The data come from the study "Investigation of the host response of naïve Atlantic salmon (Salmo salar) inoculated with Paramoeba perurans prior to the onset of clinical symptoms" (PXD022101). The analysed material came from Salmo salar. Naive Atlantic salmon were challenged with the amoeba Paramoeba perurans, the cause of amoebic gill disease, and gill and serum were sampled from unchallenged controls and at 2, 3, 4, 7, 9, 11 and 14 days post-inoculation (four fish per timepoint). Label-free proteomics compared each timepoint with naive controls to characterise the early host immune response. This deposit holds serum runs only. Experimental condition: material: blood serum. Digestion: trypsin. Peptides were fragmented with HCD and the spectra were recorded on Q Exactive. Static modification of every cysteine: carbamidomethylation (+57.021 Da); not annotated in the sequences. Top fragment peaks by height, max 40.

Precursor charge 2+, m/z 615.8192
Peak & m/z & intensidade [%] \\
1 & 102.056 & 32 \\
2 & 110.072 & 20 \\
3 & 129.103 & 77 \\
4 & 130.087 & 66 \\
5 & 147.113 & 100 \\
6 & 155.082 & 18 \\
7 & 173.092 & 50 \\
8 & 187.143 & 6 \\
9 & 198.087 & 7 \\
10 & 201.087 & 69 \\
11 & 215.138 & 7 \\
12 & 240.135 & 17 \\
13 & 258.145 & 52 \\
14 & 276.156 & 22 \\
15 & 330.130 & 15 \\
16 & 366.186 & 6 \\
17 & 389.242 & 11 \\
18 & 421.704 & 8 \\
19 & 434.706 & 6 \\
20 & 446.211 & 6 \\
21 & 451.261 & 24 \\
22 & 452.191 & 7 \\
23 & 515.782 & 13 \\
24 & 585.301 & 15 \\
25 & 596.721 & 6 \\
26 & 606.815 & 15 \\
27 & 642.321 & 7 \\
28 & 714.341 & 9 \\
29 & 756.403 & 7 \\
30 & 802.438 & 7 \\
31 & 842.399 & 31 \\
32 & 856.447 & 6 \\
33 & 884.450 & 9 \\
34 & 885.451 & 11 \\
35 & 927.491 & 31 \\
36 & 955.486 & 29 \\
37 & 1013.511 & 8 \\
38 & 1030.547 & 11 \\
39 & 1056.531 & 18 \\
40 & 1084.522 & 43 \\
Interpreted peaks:
imm E: 102.056
y1-H2O: 129.103
y1-NH3: 130.087
y1: 147.113
a2: 173.092
b2: 201.087
y2-H2O: 258.145
y2: 276.156
b3: 330.130
y3: 389.242
b7 2+: 421.704
y7 2+: 451.261
y8 2+: 515.782
b5: 585.301
p-H2O 2+: 606.815
b6: 714.341
y6: 802.438
b7: 842.399
a8: 927.491
b8: 955.486
y8: 1030.547
a9: 1056.531
b9: 1084.522
Ranking:
#1 AEEVREQLEK	secure
Mass error: -1.1 ppm
Explained intensity: 83%
Species: Salmo salar
Order not fixed by the main ion series: A1-E2